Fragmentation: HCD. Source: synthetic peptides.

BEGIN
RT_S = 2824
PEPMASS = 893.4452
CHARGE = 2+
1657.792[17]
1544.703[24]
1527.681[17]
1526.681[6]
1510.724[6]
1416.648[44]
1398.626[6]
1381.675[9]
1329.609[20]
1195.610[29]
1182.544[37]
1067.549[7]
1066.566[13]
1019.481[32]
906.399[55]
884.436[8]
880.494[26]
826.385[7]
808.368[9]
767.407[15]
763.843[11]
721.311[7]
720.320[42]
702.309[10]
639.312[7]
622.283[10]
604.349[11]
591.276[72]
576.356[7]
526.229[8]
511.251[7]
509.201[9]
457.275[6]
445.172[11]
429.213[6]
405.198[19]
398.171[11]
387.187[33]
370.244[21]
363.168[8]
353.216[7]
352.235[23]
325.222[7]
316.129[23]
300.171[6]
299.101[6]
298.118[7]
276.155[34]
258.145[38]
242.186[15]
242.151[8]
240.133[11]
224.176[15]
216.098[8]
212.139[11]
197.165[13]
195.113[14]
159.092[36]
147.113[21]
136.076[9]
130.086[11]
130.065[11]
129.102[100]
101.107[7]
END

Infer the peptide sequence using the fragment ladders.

The precursor's neutral mass is 1784.876 Da, given m/z 893.4452 and charge 2+.

y series, reading in from the C-terminus, initial value water plus a proton (19.018):
y1 147.113: +128.095 = K
y2 276.155: +129.042 = E
y3 405.198: +129.043 = E
y4 591.276: +186.078 = W
y5 720.320: +129.044 = E
y6 906.399: +186.079 = W
y7 1019.481: +113.082 = L/I
y8 1182.544: +163.063 = Y
y9 1329.609: +147.065 = F
y10 1416.648: +87.039 = S
y11 1544.703: +128.055 = Q
y12 1657.792: +113.089 = L/I
Gap from the last y ion to MH+: 128.09 = K

b series, N-terminal residue first, counted from a proton (1.007):
b2 242.186: +241.179 = a gap (could be K + L/I, in either order)
b3 370.244: +128.058 = Q
b4 457.275: +87.031 = S
b5 604.349: +147.074 = F
b6 767.407: +163.058 = Y
b7 880.494: +113.087 = L/I
b8 1066.566: +186.072 = W
b9 1195.610: +129.044 = E
b10 1381.675: +186.065 = W
b11 1510.724: +129.049 = E
Step from the last b ion to MH+ less water: 257.15 = a gap (could be E + K, or R + T, in either order)

Calculated mass 1784.877 Da; matched peptide KLQSFYLWEWEEK. Caveat: nothing in these steps tells L from I.

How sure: 0.99
Ion assignments: 147.113 (y1+); 276.155 (y2+); 405.198 (y3+); 591.276 (y4+); 720.320 (y5+); 906.399 (y6+); 1019.481 (y7+); 1182.544 (y8+); 1329.609 (y9+); 1416.648 (y10+); 1544.703 (y11+); 1657.792 (y12+); 242.186 (b2+); 370.244 (b3+); 457.275 (b4+); 604.349 (b5+); 767.407 (b6+); 880.494 (b7+); 1066.566 (b8+); 1195.610 (b9+); 1381.675 (b10+); 1510.724 (b11+); 129.102 (y1-H2O+); 130.086 (y1-NH3+); 258.145 (y2-H2O+); 387.187 (y3-H2O+); 702.309 (y5-H2O+); 1398.626 (y10-H2O+); 1526.681 (y11-H2O+); 1527.681 (y11-NH3+); 763.843 (y11-H2O++); 224.176 (b2-H2O+); 352.235 (b3-H2O+); 353.216 (b3-NH3+); 101.107 (a1+); 884.436 (parent-H2O++); 216.098 (int(QS)); 242.151 (int(LQ)); 298.118 (int(WE-H2O)); 300.171 (int(LW)); 316.129 (int(WE)); 363.168 (int(QSF)); 398.171 (int(SFY)); 429.213 (int(LWE)); 445.172 (int(EWE)); 511.251 (int(SFYL)); 526.229 (int(QSFY)); 136.076 (immonium Y); 159.092 (immonium W)